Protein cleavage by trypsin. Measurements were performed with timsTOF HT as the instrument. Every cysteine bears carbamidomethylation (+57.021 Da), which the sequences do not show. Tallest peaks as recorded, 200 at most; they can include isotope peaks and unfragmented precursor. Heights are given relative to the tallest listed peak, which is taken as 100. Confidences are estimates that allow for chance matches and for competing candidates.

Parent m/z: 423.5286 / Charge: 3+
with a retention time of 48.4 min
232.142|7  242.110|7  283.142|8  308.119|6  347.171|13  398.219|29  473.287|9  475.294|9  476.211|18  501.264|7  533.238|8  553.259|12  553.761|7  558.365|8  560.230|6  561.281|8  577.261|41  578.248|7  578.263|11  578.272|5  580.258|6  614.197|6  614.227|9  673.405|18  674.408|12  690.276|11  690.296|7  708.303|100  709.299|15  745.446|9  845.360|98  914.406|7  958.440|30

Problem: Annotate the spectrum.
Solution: 232.142: y2 | 283.142: a2 | 347.171: y3 | 398.219: int FIH | 476.211: y4 | 553.259: y9(2+) | 553.761: y9(2+) 13C | 560.230: y5-NH3 | 561.281: b4 | 577.261: y5 | 578.263: y5 13C | 690.296: y6-H2O | 708.303: y6 | 845.360: y7 | 958.440: y8

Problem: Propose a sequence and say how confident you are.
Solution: YFIHMTEDGR
Confidence in the match: 0.99

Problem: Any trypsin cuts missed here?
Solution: No.

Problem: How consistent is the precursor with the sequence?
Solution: The error is -1.2 ppm relative to the theoretical m/z of 423.5291.

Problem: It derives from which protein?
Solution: Uncharacterized protein (A0A6M4B7C4, Pseudomonas phage), residues 39 to 48.